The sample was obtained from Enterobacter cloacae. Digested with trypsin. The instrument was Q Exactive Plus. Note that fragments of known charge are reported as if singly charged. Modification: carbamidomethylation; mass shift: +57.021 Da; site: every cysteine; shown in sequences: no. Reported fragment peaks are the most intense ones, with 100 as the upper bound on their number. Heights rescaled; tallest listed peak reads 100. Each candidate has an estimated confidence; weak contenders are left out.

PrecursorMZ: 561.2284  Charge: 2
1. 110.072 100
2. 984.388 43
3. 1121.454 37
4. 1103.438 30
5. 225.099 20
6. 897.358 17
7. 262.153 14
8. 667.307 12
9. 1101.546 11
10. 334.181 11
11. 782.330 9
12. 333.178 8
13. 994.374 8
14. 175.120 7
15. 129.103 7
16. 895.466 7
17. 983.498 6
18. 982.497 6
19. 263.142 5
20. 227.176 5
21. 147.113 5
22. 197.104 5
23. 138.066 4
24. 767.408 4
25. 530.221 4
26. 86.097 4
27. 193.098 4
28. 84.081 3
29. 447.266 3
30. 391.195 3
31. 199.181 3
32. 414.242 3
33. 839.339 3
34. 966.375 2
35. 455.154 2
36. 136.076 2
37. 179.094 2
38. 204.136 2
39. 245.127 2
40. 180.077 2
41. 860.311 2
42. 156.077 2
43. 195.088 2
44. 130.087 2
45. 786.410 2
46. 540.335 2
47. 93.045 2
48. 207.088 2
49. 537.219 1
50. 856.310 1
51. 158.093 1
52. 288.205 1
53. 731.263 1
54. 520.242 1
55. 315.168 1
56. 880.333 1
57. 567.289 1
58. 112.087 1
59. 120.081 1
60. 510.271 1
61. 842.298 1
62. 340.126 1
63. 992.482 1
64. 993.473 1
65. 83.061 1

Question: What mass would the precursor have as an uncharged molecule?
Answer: 1120.442 Da, i.e. (m/z − 1.00728) × 2.

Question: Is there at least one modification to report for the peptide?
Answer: Modifications to report: none.

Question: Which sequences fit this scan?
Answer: HSDDFEESR
Match confidence: 99%

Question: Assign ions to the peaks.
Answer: Imm-H = 110.072, y8 = 984.388, prec = 1121.454, b2 = 225.099, y7 = 897.358, y2 = 262.153, y5 = 667.307, y6 = 782.330, y1 = 175.120, a2 = 197.104, y3 = 391.195, y8-18 = 966.375, b4 = 455.154, y2-17 = 245.127, b7 = 860.311, b2-18 = 207.088, y1-17 = 158.093, b6 = 731.263, y4 = 520.242, y7-17 = 880.333, Imm-R-17 = 112.087, Imm-F = 120.081, b7-18 = 842.298, b3 = 340.126

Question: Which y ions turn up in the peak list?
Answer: y1, y2, y3, y4, y5, y6, y7 and y8.